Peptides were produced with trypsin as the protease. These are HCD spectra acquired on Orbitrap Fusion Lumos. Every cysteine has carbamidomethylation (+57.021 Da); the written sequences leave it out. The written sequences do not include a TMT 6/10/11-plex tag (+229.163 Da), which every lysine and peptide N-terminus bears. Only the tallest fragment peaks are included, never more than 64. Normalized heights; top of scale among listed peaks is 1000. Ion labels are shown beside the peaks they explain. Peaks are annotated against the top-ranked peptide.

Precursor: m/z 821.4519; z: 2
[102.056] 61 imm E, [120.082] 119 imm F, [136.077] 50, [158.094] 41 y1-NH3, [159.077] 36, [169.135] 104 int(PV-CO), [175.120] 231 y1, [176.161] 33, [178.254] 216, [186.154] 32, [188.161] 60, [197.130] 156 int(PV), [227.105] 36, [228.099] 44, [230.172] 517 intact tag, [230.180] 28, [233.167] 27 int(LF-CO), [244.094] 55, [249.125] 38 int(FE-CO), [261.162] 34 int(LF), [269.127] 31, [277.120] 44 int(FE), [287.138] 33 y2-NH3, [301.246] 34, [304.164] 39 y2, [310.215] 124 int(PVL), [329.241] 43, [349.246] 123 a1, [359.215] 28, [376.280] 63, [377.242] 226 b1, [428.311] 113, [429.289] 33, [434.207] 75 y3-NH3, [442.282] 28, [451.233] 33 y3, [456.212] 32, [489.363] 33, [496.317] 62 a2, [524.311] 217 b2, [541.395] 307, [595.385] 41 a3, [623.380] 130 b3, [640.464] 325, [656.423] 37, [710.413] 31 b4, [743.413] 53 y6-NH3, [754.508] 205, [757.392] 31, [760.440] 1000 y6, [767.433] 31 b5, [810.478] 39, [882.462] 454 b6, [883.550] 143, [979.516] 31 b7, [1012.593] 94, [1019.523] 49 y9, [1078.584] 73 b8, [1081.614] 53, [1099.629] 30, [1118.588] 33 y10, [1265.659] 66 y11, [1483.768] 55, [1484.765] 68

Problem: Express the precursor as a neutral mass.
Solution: Computed: 1640.889 Da. Method: (m/z − 1.00728) × 2.

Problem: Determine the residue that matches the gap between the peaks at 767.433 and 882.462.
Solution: Peak-to-peak difference 115.029; matches aspartate (D), residue mass 115.027.

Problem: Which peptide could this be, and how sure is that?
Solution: FFVSGDPVLFER
Match confidence: firm